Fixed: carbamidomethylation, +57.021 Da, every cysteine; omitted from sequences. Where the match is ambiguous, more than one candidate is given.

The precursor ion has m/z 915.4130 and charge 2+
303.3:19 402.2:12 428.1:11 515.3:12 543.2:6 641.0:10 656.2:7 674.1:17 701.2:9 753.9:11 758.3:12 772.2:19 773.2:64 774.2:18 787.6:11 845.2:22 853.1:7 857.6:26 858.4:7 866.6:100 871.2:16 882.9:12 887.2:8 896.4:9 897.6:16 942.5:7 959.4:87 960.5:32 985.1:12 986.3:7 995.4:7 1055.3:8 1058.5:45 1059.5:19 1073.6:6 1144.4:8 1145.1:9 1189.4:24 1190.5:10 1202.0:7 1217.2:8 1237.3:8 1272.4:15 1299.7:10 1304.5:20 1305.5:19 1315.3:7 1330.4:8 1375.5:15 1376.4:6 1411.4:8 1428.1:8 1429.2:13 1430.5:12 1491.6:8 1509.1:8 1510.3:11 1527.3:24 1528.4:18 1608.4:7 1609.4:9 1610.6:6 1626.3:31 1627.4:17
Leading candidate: SAT[Phospho]DADMVNSGWLVVGK, likely, 75%; alternatively S[Phospho]ATDADMVNSGWLVVGK, long shot, 20%
Same sequence; the site is what is uncertain.
Protein: Golgi-specific brefeldin A-resistance guanine nucleotide exchange factor 1 (Gbf1, Q6DFZ1)
Protein's organism: Mus musculus
Neutral mass: 1828.811 Da
Interpreted peaks (top candidate):
303.3 19 y3
402.2 12 y4
428.1 11 b5-H3PO4
515.3 12 y5
543.2 6 b6-H3PO4
641.0 10 b6
656.2 7 n/a
674.1 17 b7-H3PO4
701.2 9 y6
753.9 11 b7-H2O
758.3 12 y7
772.2 19 b7
773.2 64 b8-H3PO4
774.2 18 b8-H3PO4 isotope
787.6 11 n/a
845.2 22 y8
853.1 7 b8-H2O
857.6 26 n/a
858.4 7 n/a
866.6 100 prec-H3PO4 2+
871.2 16 b8
882.9 12 n/a
887.2 8 b9-H3PO4
896.4 9 n/a
897.6 16 n/a
942.5 7 y9-NH3
959.4 87 y9
960.5 32 y9 isotope
985.1 12 b9
986.3 7 b9 isotope
995.4 7 n/a
1055.3 8 b10-NH3
1058.5 45 y10
1059.5 19 y10 isotope
1073.6 6 n/a
1144.4 8 n/a
1145.1 9 n/a
1189.4 24 y11
1190.5 10 y11 isotope
1202.0 7 n/a
1217.2 8 b12-H3PO4
1237.3 8 n/a
1272.4 15 n/a
1299.7 10 n/a
1304.5 20 y12
1305.5 19 y12 isotope
1315.3 7 b12
1330.4 8 b13-H3PO4
1375.5 15 y13
1376.4 6 y13 isotope
1411.4 8 b13-NH3
1428.1 8 b13
1429.2 13 n/a
1430.5 12 n/a
1491.6 8 n/a
1509.1 8 n/a
1510.3 11 b14-NH3
1527.3 24 b14
1528.4 18 b14 isotope
1608.4 7 b15-H2O
1609.4 9 b15-NH3
1610.6 6 n/a
1626.3 31 b15
1627.4 17 b15 isotope

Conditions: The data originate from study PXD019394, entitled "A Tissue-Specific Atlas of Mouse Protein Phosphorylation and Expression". The sample was sourced from Mus musculus. Sample details: run type: fraction series; material: testis; extract: phosphopeptides, SCX-IMAC enrichment; fraction: 3. Proteolysis: trypsin. Fragmentation: CID; instrument: LTQ Orbitrap. Fragment tolerance: 0.5 m/z.